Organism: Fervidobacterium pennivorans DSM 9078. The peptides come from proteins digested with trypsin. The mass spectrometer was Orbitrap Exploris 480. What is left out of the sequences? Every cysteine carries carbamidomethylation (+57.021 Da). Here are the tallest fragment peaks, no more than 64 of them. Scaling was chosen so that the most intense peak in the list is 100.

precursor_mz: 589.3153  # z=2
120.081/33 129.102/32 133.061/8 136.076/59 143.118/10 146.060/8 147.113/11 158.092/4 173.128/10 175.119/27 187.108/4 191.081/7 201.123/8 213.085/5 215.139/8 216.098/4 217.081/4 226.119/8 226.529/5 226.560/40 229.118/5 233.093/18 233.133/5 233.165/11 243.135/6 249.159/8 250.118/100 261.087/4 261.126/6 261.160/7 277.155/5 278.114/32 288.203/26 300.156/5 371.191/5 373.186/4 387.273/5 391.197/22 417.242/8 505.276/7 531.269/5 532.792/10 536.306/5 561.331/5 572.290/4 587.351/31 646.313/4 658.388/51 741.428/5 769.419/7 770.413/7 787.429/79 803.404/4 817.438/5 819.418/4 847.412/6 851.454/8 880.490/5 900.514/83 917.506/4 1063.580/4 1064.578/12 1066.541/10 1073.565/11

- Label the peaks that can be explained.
  136.076 Imm-Y | 158.092 y1-NH3 | 175.119 y1 | 215.139 internal LE-CO | 243.135 internal LE | 249.159 internal YL-CO | 250.118 a2 | 261.087 b2-NH3 | 277.155 internal YL | 278.114 b2 | 288.203 y2 | 300.156 internal GIE | 371.191 internal LEAG | 373.186 b3-H2O | 391.197 b3 | 417.242 y3 | 587.351 y5 | 658.388 y6 | 769.419 y7-H2O | 787.429 y7 | 900.514 y8 | 1063.580 y9

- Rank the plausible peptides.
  {"NYLEAGIELR": "secure, 99%"}

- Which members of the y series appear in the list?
  y1, y2, y3, y5, y6, y7, y8 and y9.

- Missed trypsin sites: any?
  None were missed.

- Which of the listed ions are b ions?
  b2 and b3.